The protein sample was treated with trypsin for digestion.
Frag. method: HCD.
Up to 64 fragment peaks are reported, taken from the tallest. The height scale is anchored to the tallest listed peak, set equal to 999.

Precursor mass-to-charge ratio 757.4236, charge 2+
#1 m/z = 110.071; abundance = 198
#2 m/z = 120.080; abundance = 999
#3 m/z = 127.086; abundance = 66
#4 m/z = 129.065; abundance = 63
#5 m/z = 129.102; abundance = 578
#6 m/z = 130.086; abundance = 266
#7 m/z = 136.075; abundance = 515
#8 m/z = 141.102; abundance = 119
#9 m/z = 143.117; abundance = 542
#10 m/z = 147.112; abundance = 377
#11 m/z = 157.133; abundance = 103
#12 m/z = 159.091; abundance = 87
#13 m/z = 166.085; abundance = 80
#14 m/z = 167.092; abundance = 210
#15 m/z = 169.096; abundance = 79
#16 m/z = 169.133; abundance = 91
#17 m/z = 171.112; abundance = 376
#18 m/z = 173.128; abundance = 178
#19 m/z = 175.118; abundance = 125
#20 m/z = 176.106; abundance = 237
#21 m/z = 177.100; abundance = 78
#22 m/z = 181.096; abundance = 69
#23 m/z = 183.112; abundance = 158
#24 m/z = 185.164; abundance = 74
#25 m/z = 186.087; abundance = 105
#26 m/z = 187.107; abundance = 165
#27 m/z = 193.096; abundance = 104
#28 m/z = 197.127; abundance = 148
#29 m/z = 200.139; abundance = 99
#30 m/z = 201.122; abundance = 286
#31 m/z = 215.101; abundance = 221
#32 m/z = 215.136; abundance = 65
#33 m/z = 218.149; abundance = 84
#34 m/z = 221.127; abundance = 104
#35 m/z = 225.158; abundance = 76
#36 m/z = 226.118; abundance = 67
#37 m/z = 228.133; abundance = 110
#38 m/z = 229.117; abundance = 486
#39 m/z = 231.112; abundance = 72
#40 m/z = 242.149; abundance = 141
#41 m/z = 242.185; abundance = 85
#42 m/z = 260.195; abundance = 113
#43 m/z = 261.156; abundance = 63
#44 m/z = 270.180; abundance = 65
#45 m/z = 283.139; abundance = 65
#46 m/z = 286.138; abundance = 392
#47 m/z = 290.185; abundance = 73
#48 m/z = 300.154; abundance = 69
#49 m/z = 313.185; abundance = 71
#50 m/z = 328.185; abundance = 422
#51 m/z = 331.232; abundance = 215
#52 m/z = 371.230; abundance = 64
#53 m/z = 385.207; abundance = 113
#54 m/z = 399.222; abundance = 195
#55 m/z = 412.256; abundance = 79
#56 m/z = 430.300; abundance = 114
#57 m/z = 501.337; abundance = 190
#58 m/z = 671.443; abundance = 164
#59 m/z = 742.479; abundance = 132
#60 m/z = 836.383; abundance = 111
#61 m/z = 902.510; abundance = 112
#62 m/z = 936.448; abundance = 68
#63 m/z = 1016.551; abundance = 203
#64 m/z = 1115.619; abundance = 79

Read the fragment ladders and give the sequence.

Neutral precursor mass: 1512.833 Da, from m/z 757.4236 at charge 2+.

y fragments, read from the C-terminus, starting with one water and one proton (19.018):
y1 147.112: +128.094 = K
y2 260.195: +113.083 = L/I
y3 331.232: +71.037 = A
y4 430.300: +99.068 = V
y5 501.337: +71.037 = A
y7 671.443: +170.106 = possibly A + V, or G + L/I
y8 742.479: +71.036 = A
y9 902.510: +160.031 = C(+57.02)
y10 1016.551: +114.041 = N
y11 1115.619: +99.068 = V
Taking the last y ion from MH+ leaves 398.22 = an unassigned stretch

The b-ion series, read from the N-terminus, with a start of 1.007 (one proton):
b2 229.117: +228.110 = possibly D + L/I, or E + V, or M + P
b3 328.185: +99.068 = V
b4 399.222: +71.037 = A

Partial sequence: (228.110 Da)VAVNC(cam)A(170.106 Da)AVALK. Read L as L or I.

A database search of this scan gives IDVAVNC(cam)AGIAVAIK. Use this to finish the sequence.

228.110: ID, 228.111 by calculation
170.106: GI, 170.106 by calculation
Peptide mass: 1512.833 Da (calculated).

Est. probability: 99%
Ion assignments:
y1-H2O 129.10
y1-NH3 130.09
y1 147.11
a2 201.12
b2 229.12
int(AGI) 242.15
y2-H2O 242.19
y2 260.20
int(VAV) 270.18
int(DVA) 286.14
int(AGIA) 313.19
b3 328.19
y3 331.23
a4 371.23
int(DVAV) 385.21
b4 399.22
y4 430.30
y5 501.34
y7 671.44
y8 742.48
y9 902.51
y10 1016.55
y11 1115.62